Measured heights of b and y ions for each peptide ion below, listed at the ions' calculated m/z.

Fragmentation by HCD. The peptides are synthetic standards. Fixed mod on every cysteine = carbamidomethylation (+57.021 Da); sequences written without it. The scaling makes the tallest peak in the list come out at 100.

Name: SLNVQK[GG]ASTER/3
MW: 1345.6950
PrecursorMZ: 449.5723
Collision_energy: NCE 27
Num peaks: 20
175.119 13 y1
201.123 46 b2
246.624 2 y4 2+
304.162 7 y2
315.166 26 b3
392.719 2 b6 2+
403.212 34 y6 2+
405.209 27 y3
414.235 19 b4
467.241 29 y7 2+
492.241 100 y4
516.775 43 y8 2+
522.278 8 b9 2+
542.293 5 b5
563.278 83 y5
573.797 45 y9 2+
630.339 3 y10 2+
784.431 1 b6
805.416 24 y6
933.475 26 y7

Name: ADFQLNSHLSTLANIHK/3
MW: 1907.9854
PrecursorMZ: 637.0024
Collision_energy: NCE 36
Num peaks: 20
147.113 21 y1
187.071 41 b2
284.172 100 y2
334.140 17 b3
397.256 14 y3
462.198 6 b4
511.299 20 y4
567.325 23 y10 2+
582.336 47 y5
610.841 7 y11 2+
667.862 21 y12 2+
695.420 22 y6
724.404 38 y13 2+
788.434 4 y14 2+
796.468 23 y7
861.968 19 y15 2+
883.500 80 y8
919.481 7 y16 2+
996.584 61 y9
1220.675 6 y11

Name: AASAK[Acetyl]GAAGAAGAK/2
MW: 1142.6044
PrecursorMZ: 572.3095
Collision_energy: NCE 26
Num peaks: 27
143.081 7 b2
147.113 3 y1
218.150 1 y2
230.114 9 b3
273.156 2 y7 2+
275.171 5 y3
300.161 1 b7 2+
301.151 5 b4
346.208 4 y4
417.246 2 y5
422.238 27 y10 2+
457.756 15 y11 2+
471.256 14 b5
474.267 13 y6
501.272 32 y12 2+
528.278 4 b6
536.791 4 y13 2+
545.304 17 y7
599.315 3 b7
616.341 12 y8
670.352 2 b8
673.363 100 y9
727.373 1 b9
798.410 1 b10
843.468 29 y10
914.505 9 y11
1001.537 7 y12

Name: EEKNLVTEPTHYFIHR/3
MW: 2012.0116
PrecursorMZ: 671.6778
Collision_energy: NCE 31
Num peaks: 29
175.119 33 y1
259.092 6 b2
312.178 13 y2
368.200 2 y5 2+
387.187 2 b3
425.262 15 y3
436.730 44 y6 2+
487.254 12 y7 2+
501.230 14 b4
535.780 100 y8 2+
572.330 49 y4
600.301 14 y9 2+
614.314 10 b5
639.820 5 b11 2+
650.825 75 y10 2+
700.359 85 y11 2+
713.383 3 b6
735.394 71 y5
756.902 46 y12 2+
813.923 48 y13 2+
814.430 54 b7
872.453 22 y6
877.970 17 y14 2+
943.473 9 b8
973.500 14 y7
1070.553 50 y8
1199.596 9 y9
1300.643 15 y10
1399.712 2 y11

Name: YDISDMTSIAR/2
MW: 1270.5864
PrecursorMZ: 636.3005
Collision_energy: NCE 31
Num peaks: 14
175.119 7 y1
246.156 6 y2
279.098 56 b2
359.240 3 y3
392.182 5 b3
446.272 12 y4
479.214 2 b4
547.320 22 y5
594.241 1 b5
678.360 33 y6
793.387 36 y7
880.419 100 y8
993.503 33 y9
1108.530 17 y10

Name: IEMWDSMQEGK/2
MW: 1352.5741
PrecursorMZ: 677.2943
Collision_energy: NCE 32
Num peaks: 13
147.113 7 y1
204.134 12 y2
243.134 100 b2
333.177 11 y3
461.235 11 y4
490.711 1 y8 2+
560.254 2 b4
592.276 9 y5
679.308 28 y6
794.335 45 y7
980.414 37 y8
1111.455 35 y9
1240.497 7 y10

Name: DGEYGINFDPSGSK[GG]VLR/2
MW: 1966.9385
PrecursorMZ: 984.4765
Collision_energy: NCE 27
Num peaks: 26
173.056 2 b2
175.119 7 y1
288.203 6 y2
302.098 17 b3
387.271 5 y3
465.162 3 b4
522.183 22 b5
629.409 3 y4
635.267 15 b6
667.347 3 y11 2+
716.441 3 y5
723.889 3 y12 2+
749.310 5 b7
752.399 7 y13 2+
773.463 8 y6
833.931 12 y14 2+
860.495 3 y7
896.378 10 b8
926.963 5 y16 2+
957.548 100 y8
1011.405 6 b9
1072.575 35 y9
1219.643 24 y10
1333.686 51 y11
1446.770 4 y12
1503.791 10 y13